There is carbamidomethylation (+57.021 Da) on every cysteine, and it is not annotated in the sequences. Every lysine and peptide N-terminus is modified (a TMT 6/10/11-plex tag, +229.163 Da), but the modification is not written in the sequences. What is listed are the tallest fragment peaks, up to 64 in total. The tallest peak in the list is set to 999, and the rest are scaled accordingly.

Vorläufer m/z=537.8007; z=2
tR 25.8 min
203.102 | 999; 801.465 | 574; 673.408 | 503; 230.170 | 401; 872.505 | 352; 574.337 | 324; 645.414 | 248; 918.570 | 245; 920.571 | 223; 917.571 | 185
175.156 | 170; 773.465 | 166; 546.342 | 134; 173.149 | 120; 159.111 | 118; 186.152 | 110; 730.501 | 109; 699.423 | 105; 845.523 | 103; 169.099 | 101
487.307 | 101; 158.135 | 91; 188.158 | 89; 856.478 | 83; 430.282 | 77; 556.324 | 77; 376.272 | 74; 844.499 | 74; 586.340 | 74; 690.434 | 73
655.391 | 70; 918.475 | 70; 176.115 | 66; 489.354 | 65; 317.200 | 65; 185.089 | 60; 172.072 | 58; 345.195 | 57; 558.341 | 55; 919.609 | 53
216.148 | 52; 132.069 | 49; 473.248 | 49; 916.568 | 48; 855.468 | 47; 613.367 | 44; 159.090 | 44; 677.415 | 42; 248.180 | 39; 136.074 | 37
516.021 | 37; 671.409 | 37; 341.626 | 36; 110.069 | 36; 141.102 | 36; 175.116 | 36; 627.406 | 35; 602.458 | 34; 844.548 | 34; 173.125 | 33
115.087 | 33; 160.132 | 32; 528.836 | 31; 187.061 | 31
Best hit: SLGSVQAPS, probability 99%
Elemental formula: C43[13C]4H80N11[15N]O16; Monoisotopic mass: 1073.5920 Da; Explained intensity: 55%; Backbone bonds with an ion: 7 of 8; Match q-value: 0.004; Observed mass: 1073.587 Da
Peak labels:
| m/z | ion |
|---|---|
| 185.089 | y2-H2O |
| 203.102 | y2 |
| 230.170 | intact tag |
| 317.200 | b1 |
| 430.282 | b2 |
| 487.307 | b3 |
| 546.342 | a4 |
| 556.324 | b4-H2O |
| 574.337 | b4 |
| 645.414 | a5 |
| 655.391 | b5-H2O |
| 673.408 | b5 |
| 773.465 | a6 |
| 801.465 | b6 |
| 855.468 | b7-NH3 |
| 872.505 | b7 |

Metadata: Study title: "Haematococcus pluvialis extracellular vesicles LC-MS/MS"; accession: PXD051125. Recorded for this sample: organism: Haematococcus pluvialis; material: extracellular vesicles from culture medium; treatment: high light (350 µmol/m2/s) and sodium acetate (45 mM) stress; extract: exosome protein extraction kit, tryptic peptides; method: TMT labelling, HPLC fractionation, LC-MS/MS. Peptides were produced with trypsin as the protease.